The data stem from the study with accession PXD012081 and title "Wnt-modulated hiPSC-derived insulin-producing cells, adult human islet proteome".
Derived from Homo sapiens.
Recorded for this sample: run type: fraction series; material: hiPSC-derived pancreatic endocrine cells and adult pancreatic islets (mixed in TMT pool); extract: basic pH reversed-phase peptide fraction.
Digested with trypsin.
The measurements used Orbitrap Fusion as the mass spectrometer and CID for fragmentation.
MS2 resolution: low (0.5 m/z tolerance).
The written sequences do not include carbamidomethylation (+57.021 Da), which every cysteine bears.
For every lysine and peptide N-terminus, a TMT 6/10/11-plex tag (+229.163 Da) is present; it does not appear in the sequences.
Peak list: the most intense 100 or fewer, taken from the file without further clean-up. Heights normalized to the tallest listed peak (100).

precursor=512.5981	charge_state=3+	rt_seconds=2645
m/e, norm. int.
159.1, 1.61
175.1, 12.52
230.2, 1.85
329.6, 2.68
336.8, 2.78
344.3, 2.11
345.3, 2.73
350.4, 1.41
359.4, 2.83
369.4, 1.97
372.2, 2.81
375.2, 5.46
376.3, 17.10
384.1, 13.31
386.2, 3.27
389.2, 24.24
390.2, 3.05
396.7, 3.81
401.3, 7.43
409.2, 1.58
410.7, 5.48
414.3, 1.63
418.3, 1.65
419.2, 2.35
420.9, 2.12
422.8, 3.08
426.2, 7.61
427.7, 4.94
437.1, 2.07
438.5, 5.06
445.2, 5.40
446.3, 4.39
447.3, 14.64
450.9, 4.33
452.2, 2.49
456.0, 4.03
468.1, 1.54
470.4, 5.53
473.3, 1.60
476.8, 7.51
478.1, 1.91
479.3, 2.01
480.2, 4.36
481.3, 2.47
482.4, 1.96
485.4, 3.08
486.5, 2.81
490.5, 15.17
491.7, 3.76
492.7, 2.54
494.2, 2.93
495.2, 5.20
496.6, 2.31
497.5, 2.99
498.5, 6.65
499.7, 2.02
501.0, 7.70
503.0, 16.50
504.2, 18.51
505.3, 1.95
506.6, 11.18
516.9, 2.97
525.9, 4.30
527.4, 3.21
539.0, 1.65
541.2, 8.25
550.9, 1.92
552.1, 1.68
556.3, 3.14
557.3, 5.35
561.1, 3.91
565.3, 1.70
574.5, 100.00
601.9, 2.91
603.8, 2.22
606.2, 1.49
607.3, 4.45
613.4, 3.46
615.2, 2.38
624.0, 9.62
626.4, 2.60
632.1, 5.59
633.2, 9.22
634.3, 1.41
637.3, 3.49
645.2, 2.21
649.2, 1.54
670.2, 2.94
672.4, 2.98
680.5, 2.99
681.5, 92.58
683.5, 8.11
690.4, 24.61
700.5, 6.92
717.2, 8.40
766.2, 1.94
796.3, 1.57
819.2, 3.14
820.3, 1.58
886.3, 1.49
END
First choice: RPFSWEDVDR
Confidence in the match: 99%
Molecular formula: C66[13C]4H103N18[15N]O20 | Theoretical neutral mass: 1534.7731 Da | Error: -0.4 ppm | Share of listed intensity explained: 44% | Order taken from the database: P2-S4
Ion assignments: y1 at 175.1 | y3 at 389.2 | y4 at 504.2 | y5 at 633.2 | b1 at 386.2 | b4 at 717.2 | b7++ at 574.5 | b8++ at 624.0 | b9++ at 681.5 | prec-H2O+++ at 506.6 | y3 isotope at 390.2 | y4 isotope at 505.3 | y5 isotope at 634.3